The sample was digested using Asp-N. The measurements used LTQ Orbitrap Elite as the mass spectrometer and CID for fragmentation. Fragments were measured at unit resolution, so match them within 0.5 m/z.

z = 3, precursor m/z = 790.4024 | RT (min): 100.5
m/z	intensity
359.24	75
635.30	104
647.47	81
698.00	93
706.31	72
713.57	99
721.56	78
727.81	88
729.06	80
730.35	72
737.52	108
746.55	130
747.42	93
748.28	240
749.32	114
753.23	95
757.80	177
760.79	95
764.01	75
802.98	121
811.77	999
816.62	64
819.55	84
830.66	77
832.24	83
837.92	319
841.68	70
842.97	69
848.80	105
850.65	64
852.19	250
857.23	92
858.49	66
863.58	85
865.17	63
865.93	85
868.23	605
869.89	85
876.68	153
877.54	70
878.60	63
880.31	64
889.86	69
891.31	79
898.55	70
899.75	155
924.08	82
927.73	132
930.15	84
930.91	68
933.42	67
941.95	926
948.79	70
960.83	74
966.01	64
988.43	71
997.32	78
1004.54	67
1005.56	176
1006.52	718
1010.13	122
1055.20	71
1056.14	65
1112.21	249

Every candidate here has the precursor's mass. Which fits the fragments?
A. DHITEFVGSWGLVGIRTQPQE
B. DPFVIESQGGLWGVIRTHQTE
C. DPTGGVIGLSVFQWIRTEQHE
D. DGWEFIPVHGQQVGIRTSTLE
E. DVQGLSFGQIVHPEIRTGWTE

Candidate D, DGWEFIPVHGQQVGIRTSTLE. Per candidate, the matched b and y ions number 3 for A, 5 for B, 2 for C, 17 for D and 3 for E.

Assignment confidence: 0.99
Fragment matches: y6 706.31; y7 819.55; y8 876.68; y13^2 713.57; y15^2 811.77; y16^2 868.23; y17^2 941.95; y18^2 1006.52; b3 359.24; b5 635.30; b6 748.28; b12^2 698.00; b18^2 1004.54; b19^2 1055.20; y8-18 858.49; b6-18 730.35; b6+i 749.32; y8+i 877.54